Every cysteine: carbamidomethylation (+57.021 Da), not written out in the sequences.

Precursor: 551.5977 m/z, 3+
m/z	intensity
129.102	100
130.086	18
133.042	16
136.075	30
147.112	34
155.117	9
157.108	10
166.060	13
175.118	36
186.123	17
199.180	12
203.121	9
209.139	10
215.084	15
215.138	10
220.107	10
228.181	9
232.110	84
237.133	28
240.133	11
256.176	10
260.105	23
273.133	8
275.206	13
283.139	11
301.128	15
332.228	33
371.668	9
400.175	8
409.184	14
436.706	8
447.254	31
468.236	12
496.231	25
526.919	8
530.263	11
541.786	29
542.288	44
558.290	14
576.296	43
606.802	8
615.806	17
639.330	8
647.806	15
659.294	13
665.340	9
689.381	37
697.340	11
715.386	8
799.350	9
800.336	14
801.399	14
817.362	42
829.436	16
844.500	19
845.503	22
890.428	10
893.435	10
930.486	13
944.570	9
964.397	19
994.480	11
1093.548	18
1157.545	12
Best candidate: CVVHYTGM(+15.99)LEDGKK [high, 99%]
Intensity explained: 70%
Taxon: Homo sapiens
Interpreted peaks: 129.10 [y1-18]; 130.09 [y1-17]; 133.04 [a1]; 136.08 [imm Y]; 147.11 [y1]; 186.12 [int GK]; 209.14 [int VH-28]; 232.11 [a2]; 237.13 [int VH]; 260.11 [b2]; 273.13 [int HY-28]; 275.21 [y2]; 301.13 [int HY]; 332.23 [y3]; 371.67 [b6-18(2+)]; 400.18 [b7-18(2+)]; 409.18 [b7(2+)]; 447.25 [y4]; 468.24 [a4]; 496.23 [b4]; 530.26 [prec-64(3+)]; 558.29 [y5-18]; 576.30 [y5]; 615.81 [y11-64(2+)]; 647.81 [y11(2+)]; 659.29 [b5]; 665.34 [y12-64(2+)]; 689.38 [y6]; 697.34 [y12(2+)]; 799.35 [b7-18]; 817.36 [b7]; 829.44 [y8-64]; 893.44 [y8]; 930.49 [y9-64]; 964.40 [b8]; 994.48 [y9]; 1093.55 [y10-64]; 1157.55 [y10]

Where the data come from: The sample was prepared from Homo sapiens. Recorded for this sample: clinical group: histologically normal; time: fetal; material: testis; extract: basic reversed-phase peptide fractionation; method: basic reversed-phase fractionation, LTQ Orbitrap Elite; fraction: 17. These are HCD spectra.